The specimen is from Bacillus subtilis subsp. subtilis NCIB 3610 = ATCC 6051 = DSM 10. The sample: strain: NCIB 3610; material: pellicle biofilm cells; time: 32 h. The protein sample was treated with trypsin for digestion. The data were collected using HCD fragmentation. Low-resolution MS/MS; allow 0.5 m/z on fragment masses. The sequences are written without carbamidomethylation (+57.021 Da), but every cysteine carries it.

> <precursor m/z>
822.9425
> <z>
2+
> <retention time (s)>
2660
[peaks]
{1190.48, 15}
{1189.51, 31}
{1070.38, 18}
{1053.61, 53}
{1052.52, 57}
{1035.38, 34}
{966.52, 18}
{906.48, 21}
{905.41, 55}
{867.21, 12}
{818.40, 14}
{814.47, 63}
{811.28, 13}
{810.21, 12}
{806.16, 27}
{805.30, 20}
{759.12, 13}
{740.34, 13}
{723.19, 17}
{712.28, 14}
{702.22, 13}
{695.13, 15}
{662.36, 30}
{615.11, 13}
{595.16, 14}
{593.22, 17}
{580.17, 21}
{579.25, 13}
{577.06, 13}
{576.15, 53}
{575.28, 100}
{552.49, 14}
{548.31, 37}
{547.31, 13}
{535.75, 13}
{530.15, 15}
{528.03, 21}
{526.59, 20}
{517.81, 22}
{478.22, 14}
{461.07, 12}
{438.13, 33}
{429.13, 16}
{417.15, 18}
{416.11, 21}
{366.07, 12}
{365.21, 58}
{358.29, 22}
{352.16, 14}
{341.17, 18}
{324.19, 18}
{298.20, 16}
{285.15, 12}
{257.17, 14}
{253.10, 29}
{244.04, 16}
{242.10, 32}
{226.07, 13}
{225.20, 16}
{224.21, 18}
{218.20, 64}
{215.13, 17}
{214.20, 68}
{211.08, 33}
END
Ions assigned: 218.20 is y2 +AK; 365.21 is y3 +F; 478.22 is y4 +L; 575.28 is y5 +P; 662.36 is y6 +S; 818.40 is y8 +GV; 905.41 is y9 +S; 1052.52 is y10 +F; 1189.51 is y11 +H; 759.12 is y14²⁺ +IVD; 242.10 is b2 +QI; 341.17 is b3 +V; 593.22 is b5 +DH; 740.34 is b6 +F; 1070.38 is b10; 324.19 is b3-NH3; 438.13 is b4-H2O; 966.52 is b9-NH3; 214.20 is a2; 712.28 is a6; 366.07 is y3 M+1; 906.48 is y9 M+1; 1190.48 is y11 M+1
Candidate sequences:
1) QIVDHFSGVSPLFAK | confident, 99%
Molecular formula: C77H117N19O21 | Mass error: +2.0 ppm | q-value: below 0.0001 | Source protein: Rqc2 homolog RqcH (rqcH, O34693) | Taxon: Bacillus subtilis | Precursor neutral mass: 1643.870 Da | Order not fixed by the main ion series: G8-V9, A14-K15